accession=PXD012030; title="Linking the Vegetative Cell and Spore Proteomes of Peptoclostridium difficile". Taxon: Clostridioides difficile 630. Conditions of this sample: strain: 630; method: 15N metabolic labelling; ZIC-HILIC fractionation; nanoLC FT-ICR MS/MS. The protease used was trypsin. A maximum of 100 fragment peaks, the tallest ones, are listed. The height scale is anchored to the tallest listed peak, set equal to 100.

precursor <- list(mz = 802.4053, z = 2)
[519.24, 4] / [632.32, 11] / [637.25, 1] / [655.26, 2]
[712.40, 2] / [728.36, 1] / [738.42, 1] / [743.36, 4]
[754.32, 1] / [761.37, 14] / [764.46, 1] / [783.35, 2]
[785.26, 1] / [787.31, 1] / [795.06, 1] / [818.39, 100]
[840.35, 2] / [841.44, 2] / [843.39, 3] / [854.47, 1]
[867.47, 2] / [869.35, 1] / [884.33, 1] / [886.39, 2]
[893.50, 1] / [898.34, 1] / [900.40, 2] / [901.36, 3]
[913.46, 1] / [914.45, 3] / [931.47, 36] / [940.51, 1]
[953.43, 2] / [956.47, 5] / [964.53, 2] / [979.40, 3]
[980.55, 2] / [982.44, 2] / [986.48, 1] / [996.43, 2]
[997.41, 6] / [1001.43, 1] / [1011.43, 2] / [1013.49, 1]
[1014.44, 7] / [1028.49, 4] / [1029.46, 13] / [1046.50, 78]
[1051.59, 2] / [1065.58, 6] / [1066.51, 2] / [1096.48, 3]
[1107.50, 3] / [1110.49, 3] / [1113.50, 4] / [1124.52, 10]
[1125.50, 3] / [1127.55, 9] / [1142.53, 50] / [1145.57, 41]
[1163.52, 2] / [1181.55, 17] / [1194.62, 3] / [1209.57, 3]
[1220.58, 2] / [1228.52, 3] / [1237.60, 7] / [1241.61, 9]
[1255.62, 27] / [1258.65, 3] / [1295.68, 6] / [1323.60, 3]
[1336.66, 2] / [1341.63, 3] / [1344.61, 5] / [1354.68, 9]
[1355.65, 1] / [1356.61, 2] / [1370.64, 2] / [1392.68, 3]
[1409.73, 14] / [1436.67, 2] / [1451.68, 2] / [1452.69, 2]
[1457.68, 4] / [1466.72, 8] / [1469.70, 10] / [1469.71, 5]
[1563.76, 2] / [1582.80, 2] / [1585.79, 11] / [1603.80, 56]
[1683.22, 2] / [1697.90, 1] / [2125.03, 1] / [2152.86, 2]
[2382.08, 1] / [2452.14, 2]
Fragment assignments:
764.46  y6
840.35  b8
893.50  y7
953.43  b9
964.53  y8
1065.58  y9
1066.51  b10
1163.52  b11-H2O
1181.55  b11
1194.62  y10
1295.68  y11
1344.61  b12
1392.68  y12-NH3
1409.73  y12
1457.68  b13
1466.72  y13
1603.80  p
Candidates, best first:
1. HGNTETAELLDYIK (strong, 90%)
PTMs: none; Chemical formula: C70H110N18O25; Error: +4.4 ppm; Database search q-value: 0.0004; From protein: DNA-directed RNA polymerase subunit beta' (rpoC, Q18CF3); Organism: Clostridioides difficile